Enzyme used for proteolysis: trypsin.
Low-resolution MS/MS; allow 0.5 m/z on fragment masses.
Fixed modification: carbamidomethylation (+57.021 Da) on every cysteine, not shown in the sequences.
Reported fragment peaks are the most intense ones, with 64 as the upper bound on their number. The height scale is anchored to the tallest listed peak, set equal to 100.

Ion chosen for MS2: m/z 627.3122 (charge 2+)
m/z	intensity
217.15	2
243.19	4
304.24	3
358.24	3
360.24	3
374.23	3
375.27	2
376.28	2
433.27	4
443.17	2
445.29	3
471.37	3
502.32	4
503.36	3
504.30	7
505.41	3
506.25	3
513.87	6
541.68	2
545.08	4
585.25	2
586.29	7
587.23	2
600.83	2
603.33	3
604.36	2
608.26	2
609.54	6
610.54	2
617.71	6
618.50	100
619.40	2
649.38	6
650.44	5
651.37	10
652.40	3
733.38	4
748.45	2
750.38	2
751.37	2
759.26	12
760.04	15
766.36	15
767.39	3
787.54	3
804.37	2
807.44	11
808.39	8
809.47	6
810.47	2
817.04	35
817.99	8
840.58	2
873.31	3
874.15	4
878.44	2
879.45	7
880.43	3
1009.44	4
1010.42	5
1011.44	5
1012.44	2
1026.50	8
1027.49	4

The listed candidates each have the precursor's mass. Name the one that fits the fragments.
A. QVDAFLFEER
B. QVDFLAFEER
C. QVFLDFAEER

C, QVFLDFAEER.

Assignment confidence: 99%
Peak assignments: 304.24 [y2+]; 358.24 [b3-NH3+]; 433.27 [y3+]; 471.37 [b4-NH3+]; 504.30 [y4+]; 505.41 [y4+ isotope]; 513.87 [y8++]; 586.29 [b5-NH3+]; 587.23 [b5-NH3+ isotope]; 603.33 [b5+]; 604.36 [b5+ isotope]; 618.50 [precursor-H2O++]; 651.37 [y5+]; 652.40 [y5+ isotope]; 733.38 [b6-NH3+]; 750.38 [b6+]; 766.36 [y6+]; 767.39 [y6+ isotope]; 804.37 [b7-NH3+]; 879.45 [y7+]; 880.43 [y7+ isotope]; 1026.50 [y8+]; 1027.49 [y8+ isotope]